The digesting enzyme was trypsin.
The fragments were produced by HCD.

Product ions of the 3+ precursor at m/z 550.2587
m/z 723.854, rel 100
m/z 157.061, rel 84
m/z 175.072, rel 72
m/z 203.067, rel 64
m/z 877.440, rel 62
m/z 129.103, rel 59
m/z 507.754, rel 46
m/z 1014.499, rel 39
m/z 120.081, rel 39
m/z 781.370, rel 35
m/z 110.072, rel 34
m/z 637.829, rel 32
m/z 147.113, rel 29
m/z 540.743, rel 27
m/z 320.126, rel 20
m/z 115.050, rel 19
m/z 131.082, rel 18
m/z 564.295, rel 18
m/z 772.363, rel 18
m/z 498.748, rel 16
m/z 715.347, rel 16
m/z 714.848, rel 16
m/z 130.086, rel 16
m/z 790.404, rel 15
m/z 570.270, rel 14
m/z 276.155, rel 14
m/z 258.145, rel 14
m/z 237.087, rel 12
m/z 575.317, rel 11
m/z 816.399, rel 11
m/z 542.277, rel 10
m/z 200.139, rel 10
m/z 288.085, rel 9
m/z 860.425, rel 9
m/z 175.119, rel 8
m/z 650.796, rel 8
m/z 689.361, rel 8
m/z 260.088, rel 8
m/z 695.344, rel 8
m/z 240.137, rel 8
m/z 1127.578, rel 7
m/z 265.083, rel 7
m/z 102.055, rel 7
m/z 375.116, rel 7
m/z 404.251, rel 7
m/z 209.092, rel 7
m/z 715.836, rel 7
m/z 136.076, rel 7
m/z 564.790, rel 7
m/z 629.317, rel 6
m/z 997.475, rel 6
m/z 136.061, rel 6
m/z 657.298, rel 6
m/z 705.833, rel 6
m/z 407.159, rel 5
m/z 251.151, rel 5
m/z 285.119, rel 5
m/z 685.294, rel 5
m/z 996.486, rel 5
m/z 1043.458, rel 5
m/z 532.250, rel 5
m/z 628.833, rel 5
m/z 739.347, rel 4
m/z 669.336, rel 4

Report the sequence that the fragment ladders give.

The precursor ion (m/z 550.2587, charge 3+) has a neutral mass of 1647.754 Da.

y series (read from the C-terminus; start 19.018, water plus a proton):
y1 147.113: +128.095 = K
y2 276.155: +129.042 = E
y3 404.251: +128.096 = K
y5 575.317: +171.066 = a gap consistent with G + N
y6 689.361: +114.044 = N
y7 790.404: +101.043 = T
y8 877.440: +87.036 = S
y9 1014.499: +137.059 = H
y10 1127.578: +113.079 = L/I
From the last y ion to the whole peptide (MH+): 521.18 = an unresolved gap

Series: b; read from: N-terminus; start: a proton (1.007):
b2 203.067: +202.060 = a gap consistent with A + M, or D + S
b3 260.088: +57.021 = G
b4 375.116: +115.028 = D

The complement of y 1127.578 lies 147.07 from b 375.116: F

These singly charged ions give only part of the sequence: <gap 202.060>GDFLHSTN<gap 171.066>KEK. Each L may be isoleucine.

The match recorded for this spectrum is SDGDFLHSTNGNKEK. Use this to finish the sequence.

202.060: SD, 202.059 by calculation
171.066: GN, 171.064 by calculation
The peptide's calculated mass is 1647.749 Da.

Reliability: 99%
Assigned peaks: E immonium (102.06), H immonium (110.07), F immonium (120.08), y1-H2O (129.10), y1-NH3 (130.09), y1 (147.11), a2 (175.07), b2 (203.07), int LH (251.15), y2-H2O (258.15), b3 (260.09), y2 (276.16), int DGD (288.09), int GDF (320.13), b4 (375.12), y3 (404.25), y9-H2O++ (498.75), y9++ (507.75), y10++ (564.30), y5 (575.32), y11-NH3++ (629.32), y11++ (637.83), y6 (689.36), y12++ (695.34), y13-H2O++ (714.85), y13-NH3++ (715.35), y13++ (723.85), y14-H2O++ (772.36), y14++ (781.37), y7 (790.40), y8 (877.44), y9-H2O (996.49), y9-NH3 (997.48), y9 (1014.50), y10 (1127.58)